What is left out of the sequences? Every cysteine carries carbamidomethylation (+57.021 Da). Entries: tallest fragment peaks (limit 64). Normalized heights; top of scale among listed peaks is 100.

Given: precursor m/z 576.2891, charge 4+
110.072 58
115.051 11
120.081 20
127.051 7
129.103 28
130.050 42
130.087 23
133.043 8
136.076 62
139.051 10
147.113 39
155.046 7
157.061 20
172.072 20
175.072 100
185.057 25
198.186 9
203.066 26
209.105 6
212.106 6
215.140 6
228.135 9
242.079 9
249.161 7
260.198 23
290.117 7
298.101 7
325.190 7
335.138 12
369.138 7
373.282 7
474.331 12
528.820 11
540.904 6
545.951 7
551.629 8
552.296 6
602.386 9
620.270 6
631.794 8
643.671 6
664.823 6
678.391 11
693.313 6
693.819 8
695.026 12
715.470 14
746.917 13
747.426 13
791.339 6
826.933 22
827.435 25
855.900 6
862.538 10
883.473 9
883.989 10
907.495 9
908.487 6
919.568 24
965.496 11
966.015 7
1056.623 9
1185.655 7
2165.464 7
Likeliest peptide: DSGNYLCHAVEHGFIQTLLK, 0.99
Modifications: only the fixed ones
Molecular formula: C102H156N28O31S
Calculated monoisotopic mass: 2301.1212 Da
Precursor mass error: +2.6 ppm
Explained intensity: 69%
Backbone bonds with an ion: 16 of 19
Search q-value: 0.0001
From protein: Semaphorin-3A (SEMA3A, Q14563)
Protein's organism: Homo sapiens
Measured neutral mass: 2301.127 Da
Fragment ions:
H immonium 110.072
F immonium 120.081
y1-H2O 129.103
y1-NH3 130.087
C(cam) immonium 133.043
Y immonium 136.076
y1 147.113
internal GN 172.072
a2 175.072
b2-H2O 185.057
b2 203.066
internal HA 209.105
internal TL 215.140
b3-H2O 242.079
y2 260.198
internal GNY 335.138
y3 373.282
y4 474.331
y9(2+) 528.820
y14(3+) 551.629
y5 602.386
y16(3+) 643.671
y12(2+) 678.391
y6 715.470
y13(2+) 746.917
y14(2+) 826.933
y14(2+) iso1 827.435
y7 862.538
y15(2+) 883.473
y8 919.568
y9 1056.623
y10 1185.655

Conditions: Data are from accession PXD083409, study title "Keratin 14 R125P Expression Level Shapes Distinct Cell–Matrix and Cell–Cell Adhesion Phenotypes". Derived from Homo sapiens. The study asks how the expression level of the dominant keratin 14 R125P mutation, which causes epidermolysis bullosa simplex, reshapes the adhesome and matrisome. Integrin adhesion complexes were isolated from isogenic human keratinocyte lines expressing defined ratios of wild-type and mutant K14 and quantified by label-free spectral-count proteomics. Cleavage enzyme: trypsin. The experiment used Q Exactive HF as its mass spectrometer.